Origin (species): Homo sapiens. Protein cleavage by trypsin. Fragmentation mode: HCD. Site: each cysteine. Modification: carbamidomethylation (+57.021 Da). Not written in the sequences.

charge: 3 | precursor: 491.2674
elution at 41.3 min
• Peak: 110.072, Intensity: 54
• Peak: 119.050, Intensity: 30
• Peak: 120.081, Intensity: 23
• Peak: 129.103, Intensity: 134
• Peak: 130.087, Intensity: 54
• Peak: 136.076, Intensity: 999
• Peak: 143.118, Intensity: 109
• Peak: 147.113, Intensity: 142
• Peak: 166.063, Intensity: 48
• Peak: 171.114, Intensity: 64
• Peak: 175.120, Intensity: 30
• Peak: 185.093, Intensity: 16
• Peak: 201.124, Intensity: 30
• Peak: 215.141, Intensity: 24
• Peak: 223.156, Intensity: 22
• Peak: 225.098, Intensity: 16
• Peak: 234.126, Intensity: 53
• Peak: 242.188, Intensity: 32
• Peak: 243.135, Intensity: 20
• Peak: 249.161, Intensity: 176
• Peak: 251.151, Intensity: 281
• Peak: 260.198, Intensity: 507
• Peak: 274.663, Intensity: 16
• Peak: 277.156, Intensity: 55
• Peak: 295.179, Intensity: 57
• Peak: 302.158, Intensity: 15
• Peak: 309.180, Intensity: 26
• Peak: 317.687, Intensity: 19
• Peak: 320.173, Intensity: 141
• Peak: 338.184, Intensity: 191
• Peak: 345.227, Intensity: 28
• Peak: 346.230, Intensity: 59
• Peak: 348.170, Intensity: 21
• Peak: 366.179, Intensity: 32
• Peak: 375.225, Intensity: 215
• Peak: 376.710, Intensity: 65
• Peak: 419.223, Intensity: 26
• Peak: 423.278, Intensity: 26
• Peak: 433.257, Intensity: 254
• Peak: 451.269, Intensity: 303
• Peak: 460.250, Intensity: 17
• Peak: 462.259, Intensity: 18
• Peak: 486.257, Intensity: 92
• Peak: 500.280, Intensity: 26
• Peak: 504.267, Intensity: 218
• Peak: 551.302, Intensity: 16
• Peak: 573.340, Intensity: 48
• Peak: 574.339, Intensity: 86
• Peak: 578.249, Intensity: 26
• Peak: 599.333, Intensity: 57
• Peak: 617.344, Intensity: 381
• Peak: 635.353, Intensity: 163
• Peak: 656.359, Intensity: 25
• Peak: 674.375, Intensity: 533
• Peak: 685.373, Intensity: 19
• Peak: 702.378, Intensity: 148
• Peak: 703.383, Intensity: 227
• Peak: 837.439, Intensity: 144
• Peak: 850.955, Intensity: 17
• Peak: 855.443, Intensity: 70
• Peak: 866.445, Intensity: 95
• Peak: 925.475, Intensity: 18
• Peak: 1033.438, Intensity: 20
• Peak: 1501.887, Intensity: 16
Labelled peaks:
ion	m/z
y1 +K	147.113
y2 +L	260.198
y3 +N(deam)	375.225
y4 +E	504.267
y5++ +L	309.180
y6 +G	674.375
y7 +Y	837.439
y7++	419.223
b2 +IH	251.151
b3 +S	338.184
b4 +L	451.269
b5++ +P	274.663
b6 +S	635.353
b8 +YG	855.443
y1-H2O	129.103
y1-NH3	130.087
y2-H2O	242.188
y4-H2O	486.257
y6-H2O	656.359
b3-H2O	320.173
b4-H2O	433.257
a2	223.156
int(GL-CO)	143.118
int(GL)	171.114
int(PS)	185.093
int(SL)	201.124
int(LE-CO)	215.141
int(HS)	225.098
int(LE)	243.135
imm. H	110.072
imm. Y	136.076
Best match: IHSLPSYGLEN(deam)LK - 99%
Calculated mass: 1470.7718 Da
Precursor mass error: +5.8 ppm
Intensity explained: 71%
Bonds covered: 11 of 12
Neutral mass: 1470.780 Da
Order not fixed by the main ion series: I1-H2